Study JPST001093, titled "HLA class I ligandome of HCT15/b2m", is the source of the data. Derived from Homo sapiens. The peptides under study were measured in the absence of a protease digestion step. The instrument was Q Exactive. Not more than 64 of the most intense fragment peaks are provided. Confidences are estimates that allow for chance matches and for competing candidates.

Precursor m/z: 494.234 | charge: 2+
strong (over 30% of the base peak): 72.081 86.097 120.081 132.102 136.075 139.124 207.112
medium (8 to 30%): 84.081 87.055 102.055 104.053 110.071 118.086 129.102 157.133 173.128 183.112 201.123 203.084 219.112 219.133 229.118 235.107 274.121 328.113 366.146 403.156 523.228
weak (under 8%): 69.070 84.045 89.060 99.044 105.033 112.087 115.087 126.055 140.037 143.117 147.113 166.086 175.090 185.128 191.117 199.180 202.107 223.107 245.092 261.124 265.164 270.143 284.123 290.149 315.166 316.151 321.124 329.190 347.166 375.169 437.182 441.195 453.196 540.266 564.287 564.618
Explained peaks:
  132.10 y1
  219.13 y2
  235.11 b2
  366.15 b3
  437.18 b4
  201.12 y2-18
  315.17 y3-18
  316.15 y3-17
  207.11 a2
  175.09 int MA-28
  191.12 int AF-28
  203.08 int MA
  219.11 int AF
  274.12 int MAA
  290.15 int AAF
  86.10 immonium L/I
  87.06 immonium N
  104.05 immonium M
  120.08 immonium F
  136.08 immonium Y
Best match: AYMAAFNSI
Probability: 98%
PTMs: none
Calculated monoisotopic mass: 986.4532 Da
Explained intensity: 58%
Bond coverage: 5 of 8
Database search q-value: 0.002
Protein's organism: Homo sapiens
Neutral mass: 986.453 Da
Order not shown by the fragments: A1-Y2, A5-N7